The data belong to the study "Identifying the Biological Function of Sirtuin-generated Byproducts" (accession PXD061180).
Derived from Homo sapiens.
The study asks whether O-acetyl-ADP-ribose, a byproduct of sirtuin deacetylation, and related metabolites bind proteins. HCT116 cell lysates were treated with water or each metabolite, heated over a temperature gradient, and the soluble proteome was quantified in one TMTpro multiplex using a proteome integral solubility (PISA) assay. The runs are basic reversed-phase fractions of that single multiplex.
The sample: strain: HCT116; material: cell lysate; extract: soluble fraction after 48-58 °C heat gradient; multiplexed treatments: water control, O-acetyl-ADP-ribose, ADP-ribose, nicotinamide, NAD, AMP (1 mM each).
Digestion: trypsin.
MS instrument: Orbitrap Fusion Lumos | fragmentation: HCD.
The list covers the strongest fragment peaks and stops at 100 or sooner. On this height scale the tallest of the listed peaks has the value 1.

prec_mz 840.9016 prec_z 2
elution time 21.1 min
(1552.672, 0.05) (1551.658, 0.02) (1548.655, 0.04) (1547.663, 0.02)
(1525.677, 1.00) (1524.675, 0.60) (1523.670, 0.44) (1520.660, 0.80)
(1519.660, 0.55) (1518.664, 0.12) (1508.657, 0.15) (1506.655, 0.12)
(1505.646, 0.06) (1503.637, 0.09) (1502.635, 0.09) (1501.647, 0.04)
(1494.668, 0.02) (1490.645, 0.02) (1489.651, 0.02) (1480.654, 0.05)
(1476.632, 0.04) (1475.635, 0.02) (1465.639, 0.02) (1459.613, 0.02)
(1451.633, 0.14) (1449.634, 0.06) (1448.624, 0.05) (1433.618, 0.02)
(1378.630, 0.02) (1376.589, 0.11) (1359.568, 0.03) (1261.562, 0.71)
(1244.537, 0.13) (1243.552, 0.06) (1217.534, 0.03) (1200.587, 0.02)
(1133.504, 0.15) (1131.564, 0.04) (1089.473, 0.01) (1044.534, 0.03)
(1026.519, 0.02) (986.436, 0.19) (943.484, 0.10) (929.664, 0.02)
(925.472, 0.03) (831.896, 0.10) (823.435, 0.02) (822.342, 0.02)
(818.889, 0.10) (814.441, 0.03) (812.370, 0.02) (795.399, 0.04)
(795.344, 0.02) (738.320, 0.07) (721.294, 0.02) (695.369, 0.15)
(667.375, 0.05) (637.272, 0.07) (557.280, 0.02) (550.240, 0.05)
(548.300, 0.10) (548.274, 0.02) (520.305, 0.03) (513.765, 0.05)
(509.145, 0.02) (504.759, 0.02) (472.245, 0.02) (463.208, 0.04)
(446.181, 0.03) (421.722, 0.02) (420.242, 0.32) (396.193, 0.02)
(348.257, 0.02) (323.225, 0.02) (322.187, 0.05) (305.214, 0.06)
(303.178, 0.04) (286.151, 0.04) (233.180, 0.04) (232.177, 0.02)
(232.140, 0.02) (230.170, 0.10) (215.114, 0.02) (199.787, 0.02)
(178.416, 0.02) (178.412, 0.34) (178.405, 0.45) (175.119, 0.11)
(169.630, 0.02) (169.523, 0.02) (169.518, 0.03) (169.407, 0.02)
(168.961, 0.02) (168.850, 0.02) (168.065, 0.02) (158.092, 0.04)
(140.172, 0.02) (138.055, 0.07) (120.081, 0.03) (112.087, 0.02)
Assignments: 175.119 y1 +R, 232.140 y2 +G, 303.178 y3 +A, 463.208 y4 +C(cam), 550.240 y5 +S, 637.272 y6 +S, 738.320 y7 +T, 986.436 y9 +FT, 1133.504 y10 +F, 1261.562 y11 +Q, 420.242 b1 +(tmtpro)-D, 548.300 b2 +Q, 695.369 b3 +F, 943.484 b5 +FT, 1044.534 b6 +T, 1131.564 b7 +S, 1378.630 b9 +SC(cam), 158.092 y1-NH3, 215.114 y2-NH3, 286.151 y3-NH3, 446.181 y4-NH3, 721.294 y7-NH3, 822.342 y8-NH3, 1243.552 y11-H2O, 1244.537 y11-NH3, 925.472 b5-H2O, 1026.519 b6-H2O, 1200.587 b8-H2O, 1489.651 b11-NH3, 520.305 a2, 667.375 a3, 831.896 p-H2O(2+), 396.193 int(FFT), 112.087 R-NH3 immonium, 120.081 F immonium, 305.214 tag ion, 1490.645 b11-NH3 M+1
Rank 1: (tmtpro)-DQFFTTSSC(cam)AGR
Match probability: 99%
Modified residues: a TMTpro tag on the N-terminus and carbamidomethylation on C9
Theoretical neutral mass: 1679.7898 Da
Error: -0.7 ppm
Explained intensity: 31%
Backbone bonds with an ion: 10 of 11
From protein: tRNA wybutosine-synthesizing protein 3 homolog (TYW3, Q6IPR3)
Location: 41-52
Taxon: Homo sapiens
Precursor neutral mass: 1679.789 Da
Residues whose order the peaks leave open: F4-T5